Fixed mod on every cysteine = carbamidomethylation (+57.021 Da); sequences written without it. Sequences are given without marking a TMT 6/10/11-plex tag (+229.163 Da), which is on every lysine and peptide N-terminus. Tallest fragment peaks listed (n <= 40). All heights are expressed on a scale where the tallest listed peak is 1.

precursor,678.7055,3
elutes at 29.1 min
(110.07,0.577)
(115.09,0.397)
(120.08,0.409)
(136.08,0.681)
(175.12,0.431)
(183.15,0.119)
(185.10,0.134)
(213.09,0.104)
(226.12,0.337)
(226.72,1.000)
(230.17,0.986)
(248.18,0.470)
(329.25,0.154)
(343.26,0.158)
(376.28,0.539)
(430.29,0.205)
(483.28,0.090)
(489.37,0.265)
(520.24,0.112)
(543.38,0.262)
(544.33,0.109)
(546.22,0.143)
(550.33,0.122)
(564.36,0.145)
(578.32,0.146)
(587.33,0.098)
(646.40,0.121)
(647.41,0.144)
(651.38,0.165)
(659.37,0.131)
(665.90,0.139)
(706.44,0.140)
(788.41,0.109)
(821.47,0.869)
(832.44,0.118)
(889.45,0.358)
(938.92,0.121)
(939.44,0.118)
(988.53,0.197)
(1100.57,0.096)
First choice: LSIYDPQVTEDQIQR
Chance of being right: 99%
Calculated monoisotopic mass: 2033.0632 Da; Error: +15.4 ppm; Explained intensity: 42%; Bond coverage: 11 of 14; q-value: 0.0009; Observed mass: 2033.095 Da
What each peak is: 175.12 y1+, 544.33 y4+, 659.37 y5+, 788.41 y6+, 889.45 y7+, 988.53 y8+, 343.26 b1+, 430.29 b2+, 543.38 b3+, 706.44 b4+, 821.47 b5+, 136.08 imm(Y), 230.17 cleaved tag

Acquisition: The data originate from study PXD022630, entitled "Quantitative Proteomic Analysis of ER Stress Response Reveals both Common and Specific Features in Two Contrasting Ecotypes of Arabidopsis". This one is from Arabidopsis thaliana. Sample conditions: material: whole seedlings. Cleavage enzyme: trypsin. Which instrument and fragmentation? Q Exactive and HCD.